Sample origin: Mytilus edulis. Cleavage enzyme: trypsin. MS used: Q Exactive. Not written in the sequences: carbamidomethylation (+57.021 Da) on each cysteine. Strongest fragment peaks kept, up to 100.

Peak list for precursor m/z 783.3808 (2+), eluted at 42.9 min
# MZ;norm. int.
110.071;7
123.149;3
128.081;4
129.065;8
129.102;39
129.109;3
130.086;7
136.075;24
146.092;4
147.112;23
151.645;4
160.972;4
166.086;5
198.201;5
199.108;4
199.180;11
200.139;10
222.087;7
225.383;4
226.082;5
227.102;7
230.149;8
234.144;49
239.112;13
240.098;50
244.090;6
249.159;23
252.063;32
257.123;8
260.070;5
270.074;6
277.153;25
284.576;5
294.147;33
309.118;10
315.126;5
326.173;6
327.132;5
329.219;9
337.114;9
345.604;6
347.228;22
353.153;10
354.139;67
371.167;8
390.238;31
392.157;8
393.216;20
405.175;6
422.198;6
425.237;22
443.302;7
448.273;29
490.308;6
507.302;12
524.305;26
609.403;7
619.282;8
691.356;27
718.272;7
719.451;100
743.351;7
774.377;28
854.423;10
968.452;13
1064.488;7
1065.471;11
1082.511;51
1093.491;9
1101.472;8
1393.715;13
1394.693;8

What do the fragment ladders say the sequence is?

Precursor at m/z 783.3808 and 2+, hence neutral mass 1564.747 Da.

y series read C-terminus first; origin at water plus a proton (19.018):
y1 147.112: +128.094 = K
y2 234.144: +87.032 = S
y3 347.228: +113.084 = L/I
y4 448.273: +101.045 = T
y6 691.356: +243.083 = perhaps D + Q, or E + N, or G + W (order unknown)
y7 854.423: +163.067 = Y
y8 968.452: +114.029 = N
y9 1082.511: +114.059 = N
MH+ - last y ion: 483.24 = an unassigned stretch

b-ion series, N-terminus onward, starting at 1.007 (a proton):
b2 257.123: +256.116 = a mass that would fit Q + Q
b3 371.167: +114.044 = N

b 371.167 plus y 1082.511 differs from the neutral mass plus two protons by 113.08 = L/I

Result: [gap 256.116]NLNNY[gap 243.083]TLSK, incomplete where a mass is shown. L stands for leucine or isoleucine, which have the same mass.

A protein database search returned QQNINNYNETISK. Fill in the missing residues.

256.116 = QQ (calculated 256.117)
243.083 = NE (calculated 243.086)
The peptide's calculated mass is 1564.748 Da.

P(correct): 99%
Ions assigned:
m/z 129.102: y1-H2O
m/z 130.086: y1-NH3
m/z 136.075: imm(Y)
m/z 147.112: y1
m/z 226.082: internal NE-H2O
m/z 234.144: y2
m/z 239.112: b2-H2O
m/z 240.098: b2-NH3
m/z 244.090: internal NE
m/z 257.123: b2
m/z 329.219: y3-H2O
m/z 347.228: y3
m/z 353.153: b3-H2O
m/z 354.139: b3-NH3
m/z 371.167: b3
m/z 392.157: internal NNY
m/z 448.273: y4
m/z 691.356: y6
m/z 774.377: precursor-H2O++
m/z 854.423: y7
m/z 968.452: y8
m/z 1064.488: y9-H2O
m/z 1065.471: y9-NH3
m/z 1082.511: y9
m/z 1101.472: b9-NH3